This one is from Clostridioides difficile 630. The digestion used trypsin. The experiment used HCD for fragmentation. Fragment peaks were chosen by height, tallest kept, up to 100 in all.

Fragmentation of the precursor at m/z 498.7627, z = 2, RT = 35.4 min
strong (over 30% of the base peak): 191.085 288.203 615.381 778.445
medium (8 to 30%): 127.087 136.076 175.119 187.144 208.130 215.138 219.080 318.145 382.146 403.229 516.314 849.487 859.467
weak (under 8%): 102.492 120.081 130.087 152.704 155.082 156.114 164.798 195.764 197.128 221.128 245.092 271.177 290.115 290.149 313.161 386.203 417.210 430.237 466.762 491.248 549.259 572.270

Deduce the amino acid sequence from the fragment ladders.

The neutral mass is 995.511 Da for the 2+ precursor at m/z 498.7627.

y ladder (C-terminus first), start = water + proton (19.018):
y1 175.119: +156.101 = R
y2 288.203: +113.084 = L/I
y3 403.229: +115.026 = D
y4 516.314: +113.085 = L/I
y5 615.381: +99.067 = V
y6 778.445: +163.064 = Y
y7 849.487: +71.042 = A
Beyond the last y ion, up to the whole peptide (MH+): 147.03 = M(+15.99)

b series, read from the N-terminus, starting from a proton (1.007):
b2 219.080: +218.073 = a mass that would fit A + M(+15.99), or M + S
b3 382.146: +163.066 = Y

The peptide in the match is M(ox)AYVIDLR, at 995.511 Da by calculation. The steps do not tell L from I, so the letters chosen there are not shown by the ladders.

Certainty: high, 99%
Ion assignments:
- 175.12: y1
- 288.20: y2
- 403.23: y3
- 516.31: y4
- 615.38: y5
- 778.45: y6
- 849.49: y7
- 219.08: b2
- 382.15: b3
- 271.18: y2-NH3
- 386.20: y3-NH3
- 155.08: b2-CH4SO
- 318.15: b3-CH4SO
- 417.21: b4-CH4SO
- 191.09: a2
- 466.76: precursor-CH4SO^2
- 491.25: int(YVID)
- 136.08: imm(Y)